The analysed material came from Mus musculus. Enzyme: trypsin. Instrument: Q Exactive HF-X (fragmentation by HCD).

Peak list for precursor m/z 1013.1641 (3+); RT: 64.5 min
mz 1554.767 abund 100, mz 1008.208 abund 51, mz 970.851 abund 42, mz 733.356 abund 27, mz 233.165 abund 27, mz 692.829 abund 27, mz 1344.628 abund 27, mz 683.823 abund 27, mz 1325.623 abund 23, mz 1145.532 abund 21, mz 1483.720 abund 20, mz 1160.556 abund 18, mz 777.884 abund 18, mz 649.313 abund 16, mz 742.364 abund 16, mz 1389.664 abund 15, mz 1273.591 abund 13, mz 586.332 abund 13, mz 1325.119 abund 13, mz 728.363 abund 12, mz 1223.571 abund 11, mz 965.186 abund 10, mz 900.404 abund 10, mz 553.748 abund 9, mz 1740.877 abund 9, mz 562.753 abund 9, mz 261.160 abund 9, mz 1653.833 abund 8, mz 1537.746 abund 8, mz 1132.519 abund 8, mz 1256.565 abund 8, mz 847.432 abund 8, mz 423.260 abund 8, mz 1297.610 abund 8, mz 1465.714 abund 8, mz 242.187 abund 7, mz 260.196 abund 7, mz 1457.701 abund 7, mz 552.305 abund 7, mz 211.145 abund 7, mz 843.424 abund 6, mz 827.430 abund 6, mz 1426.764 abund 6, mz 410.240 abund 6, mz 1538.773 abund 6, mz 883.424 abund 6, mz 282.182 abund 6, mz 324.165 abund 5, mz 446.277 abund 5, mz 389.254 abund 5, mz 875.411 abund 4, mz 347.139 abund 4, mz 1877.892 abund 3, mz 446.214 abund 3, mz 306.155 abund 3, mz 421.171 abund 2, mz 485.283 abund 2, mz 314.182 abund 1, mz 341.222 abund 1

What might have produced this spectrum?
FLKGQDEDQVHSVPIAQMGNYQEYLK
Est. probability: 0.99

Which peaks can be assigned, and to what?
211.15: int PI
233.17: a2
242.19: y2-H2O
260.20: y2
261.16: b2
282.18: int PIA
306.16: int VHS-H2O
314.18: int KGQ
324.17: int VHS
389.25: b3
410.24: int PIAQ
421.17: int YQE
423.26: y3
446.28: b4
552.31: y4
649.31: b11^2
683.82: b12-H2O^2
692.83: b12^2
733.36: b13-H2O^2
742.36: b13^2
777.88: y13^2
843.42: y6
847.43: b15^2
1145.53: y9
1160.56: b10
1223.57: y21-H2O^2
1256.57: y10-NH3
1273.59: y10
1297.61: b11
1325.12: y23^2
1325.62: y23^2 isotope
1344.63: y11
1457.70: y12
1465.71: b13-H2O
1483.72: b13
1537.75: y13-NH3
1554.77: y13
1653.83: y14
1740.88: y15

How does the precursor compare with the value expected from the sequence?
Against the calculated m/z of 1013.1623, the error is +1.8 ppm.